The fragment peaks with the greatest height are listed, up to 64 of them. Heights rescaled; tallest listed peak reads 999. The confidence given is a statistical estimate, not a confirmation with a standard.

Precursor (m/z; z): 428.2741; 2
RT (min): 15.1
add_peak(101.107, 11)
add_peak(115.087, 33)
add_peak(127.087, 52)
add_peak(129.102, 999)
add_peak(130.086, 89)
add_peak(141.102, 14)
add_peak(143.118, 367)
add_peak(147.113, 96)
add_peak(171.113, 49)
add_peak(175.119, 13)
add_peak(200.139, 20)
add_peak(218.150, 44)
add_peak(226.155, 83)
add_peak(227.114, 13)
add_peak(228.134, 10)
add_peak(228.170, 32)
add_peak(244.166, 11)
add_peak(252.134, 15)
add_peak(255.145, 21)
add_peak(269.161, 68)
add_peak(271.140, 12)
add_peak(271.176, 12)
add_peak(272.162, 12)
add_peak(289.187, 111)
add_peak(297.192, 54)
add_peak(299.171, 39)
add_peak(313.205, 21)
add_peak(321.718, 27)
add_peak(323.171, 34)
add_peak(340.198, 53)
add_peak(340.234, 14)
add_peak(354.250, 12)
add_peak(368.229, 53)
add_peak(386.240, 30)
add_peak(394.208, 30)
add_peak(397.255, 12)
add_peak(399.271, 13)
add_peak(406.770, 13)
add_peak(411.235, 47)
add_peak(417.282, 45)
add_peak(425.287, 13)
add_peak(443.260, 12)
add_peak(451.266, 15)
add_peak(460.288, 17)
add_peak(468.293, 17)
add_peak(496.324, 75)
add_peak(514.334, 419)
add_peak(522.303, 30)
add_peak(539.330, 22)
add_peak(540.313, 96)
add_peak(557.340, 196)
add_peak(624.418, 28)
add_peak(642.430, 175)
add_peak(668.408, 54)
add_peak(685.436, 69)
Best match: [+43.0058]-AVKPKAAK, high
Precursor mass error: -0.2 ppm; Neutral mass: 854.534 Da; Residues the ladder does not order: A1-V2
Peak identities:
101.107: immonium K
129.102: y1-H2O
130.086: y1-NH3
147.113: y1
200.139: y2-H2O
218.150: y2
271.176: y3-H2O
272.162: y3-NH3
289.187: y3
297.192: internal PKA
313.205: y6-NH3²⁺
321.718: y6²⁺
354.250: internal KPK
368.229: internal PKAA
399.271: y4-H2O
417.282: y4
425.287: internal KPKA
514.334: y5
642.430: y6

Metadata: The sample was sourced from Homo sapiens. Protease used: trypsin. Peptides were fragmented with HCD.